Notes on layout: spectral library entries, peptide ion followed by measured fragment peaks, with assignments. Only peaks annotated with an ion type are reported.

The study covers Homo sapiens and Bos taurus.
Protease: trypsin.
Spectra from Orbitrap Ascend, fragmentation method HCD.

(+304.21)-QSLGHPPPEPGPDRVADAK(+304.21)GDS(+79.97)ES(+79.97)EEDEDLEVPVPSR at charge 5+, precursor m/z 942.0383
175.117 20 y1
305.212 15 tag ion
342.173 10 y3-17
359.201 26 y3
414.234 45 b5^2
421.205 13 internal PPPE
433.269 12 b1
462.762 12 b6^2
520.299 9 b2
555.320 69 y5
624.329 11 b9^2
633.385 19 b3
654.385 23 y6
685.683 28 b17^3
690.404 71 b4
783.434 12 y7
799.467 29 a5
827.461 92 b5
896.509 21 y8
922.453 35 precursor-98^5
922.654 88 precursor-98^5+i
922.856 100 precursor-98^5+2i
923.044 48 y21^3
1011.546 7 y9
1140.583 17 y10
1255.596 13 y11
Certainty: very high, 99%

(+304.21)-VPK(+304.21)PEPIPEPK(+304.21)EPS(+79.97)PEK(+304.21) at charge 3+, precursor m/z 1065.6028
305.212 17 tag ion
376.285 12 a1
404.279 44 b1
451.315 14 y1
467.320 3 b3^2
580.365 6 y2
659.398 8 y3-18
677.409 24 y3
685.432 15 b7^2
746.433 3 y4-98
751.440 10 y8-98^2
756.453 9 internal PK(+304.21)PE
798.480 4 b9^2
798.984 6 b9^2+i
800.429 6 y8^2
800.931 7 y8^2+i
843.481 16 y5-98
864.488 12 y10-98^2
885.495 4 internal PEPK(+304.21)E
905.640 4 a3
913.480 5 y10^2
931.182 3 y16^3
933.630 17 b3
941.458 9 y5
966.587 11 internal PK(+304.21)PEPI
969.552 5 y12-98^2
972.520 3 y6-98
1018.547 5 y12^2
1032.948 32 precursor-98^3
1033.282 100 precursor-98^3+i
1059.942 3 precursor-17^3
1127.673 10 b12^2
1128.174 23 b12^2+i
1159.728 6 b5
1210.712 8 b14-98^2
1211.214 16 b14-98^2+i
1369.857 10 b7
1396.267 3 y16^2
1396.777 7 y16^2+i
1501.871 4 y8-98
1595.967 5 b9
1599.872 2 y8
1727.967 5 y10-98
1728.973 7 y10-98+i
1825.952 3 y10
Certainty: very high, 99%

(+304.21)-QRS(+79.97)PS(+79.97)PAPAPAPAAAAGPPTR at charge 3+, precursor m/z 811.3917
141.101 19 internal PA-28
169.096 17 internal PA
175.118 10 y1
240.133 10 internal APA
295.189 7 b2^2
305.213 4 tag ion
311.169 5 internal APAA
329.699 13 b3-98^2
337.184 13 internal PAPA
378.225 5 b4-98^2
378.687 12 b3^2
433.270 7 b1
453.243 8 y4-17
454.747 12 y10^2
461.724 95 b5-98^2
470.269 8 y4
501.706 4 b5-18^2
510.255 10 b6-98^2
527.289 9 y5
538.793 5 y12^2
545.767 27 b7-98^2
585.750 3 b7-18^2
594.755 31 b7^2
598.325 7 y6
622.836 5 y14^2
623.342 5 y14^2+i
629.811 16 b9-98^2
658.390 23 b3-98
669.358 10 y7
678.799 10 b9^2
713.852 6 b11-98^2
740.402 15 y8
762.387 18 b12-98^2
778.734 43 precursor-98^3
779.068 100 precursor-98^3+i
908.487 43 y10
922.442 13 b5-98
979.519 8 y11
1059.558 4 y12-17
1076.577 70 y12
1147.615 9 y13
1227.641 3 y14-17
1244.665 97 y14
1315.704 4 y15
1316.709 5 y15+i
1412.755 49 y16
1413.757 51 y16+i
1578.827 10 y18-98
Certainty: very high, 99%